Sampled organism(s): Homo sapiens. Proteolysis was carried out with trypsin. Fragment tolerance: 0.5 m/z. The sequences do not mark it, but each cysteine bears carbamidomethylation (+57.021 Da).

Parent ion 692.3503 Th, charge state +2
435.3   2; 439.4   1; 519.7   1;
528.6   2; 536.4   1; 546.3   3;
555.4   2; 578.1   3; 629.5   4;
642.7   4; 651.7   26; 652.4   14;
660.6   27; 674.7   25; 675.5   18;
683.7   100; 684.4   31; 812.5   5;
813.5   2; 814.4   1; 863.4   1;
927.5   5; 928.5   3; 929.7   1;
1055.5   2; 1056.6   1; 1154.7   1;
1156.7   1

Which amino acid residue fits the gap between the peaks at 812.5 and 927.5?
The gap equals 115.0 and corresponds to aspartate (D), which has a residue mass of 115.0.

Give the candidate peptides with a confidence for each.
QTVKDTM(+15.99)EFIR
Reliability: near certain

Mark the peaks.
y3	435.3
y8^2	528.6
y4-H2O	546.3
b5-NH3	555.4
y9^2	578.1
p-H2O^2	683.7
y6	812.5
y6+i	813.5
y7	927.5
y7+i	928.5

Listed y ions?
y3, y6, y7, y8 and y9.